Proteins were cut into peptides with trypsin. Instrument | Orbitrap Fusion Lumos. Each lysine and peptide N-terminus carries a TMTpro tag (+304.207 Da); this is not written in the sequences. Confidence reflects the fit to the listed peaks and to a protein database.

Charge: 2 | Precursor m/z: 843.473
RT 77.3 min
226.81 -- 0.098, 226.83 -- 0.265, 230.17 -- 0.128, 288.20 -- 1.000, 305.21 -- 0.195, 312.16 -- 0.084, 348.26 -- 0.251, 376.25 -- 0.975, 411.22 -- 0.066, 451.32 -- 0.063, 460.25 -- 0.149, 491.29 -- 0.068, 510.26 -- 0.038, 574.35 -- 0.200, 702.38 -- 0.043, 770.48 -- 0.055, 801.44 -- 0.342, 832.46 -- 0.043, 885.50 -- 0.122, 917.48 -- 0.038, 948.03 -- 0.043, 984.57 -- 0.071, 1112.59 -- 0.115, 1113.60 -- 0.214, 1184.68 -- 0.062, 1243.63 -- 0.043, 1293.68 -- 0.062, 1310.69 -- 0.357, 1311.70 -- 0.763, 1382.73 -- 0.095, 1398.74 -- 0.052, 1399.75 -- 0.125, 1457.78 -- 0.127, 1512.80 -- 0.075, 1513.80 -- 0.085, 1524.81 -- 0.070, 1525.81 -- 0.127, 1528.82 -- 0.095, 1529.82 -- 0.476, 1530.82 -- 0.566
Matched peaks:
ion	m/z
y2	288.20
y4	460.25
y6	702.38
y7	801.44
y10	1112.59
y12	1310.69
b1	376.25
b3	574.35
b5	770.48
b6	885.50
b7	984.57
b11	1398.74
a1	348.26
PVD internal	312.16
PVDV internal	411.22
PTPVD internal	510.26
tag ion	305.21
Peptide matches:
- APTPVDVIEGDIR: 99%
Cleavages seen: 7 of 12 | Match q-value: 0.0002 | Measured neutral mass: 1684.931 Da | Residues whose order the peaks leave open: P2-T3, P4-V5, I8-E9, G10-D11, I12-R13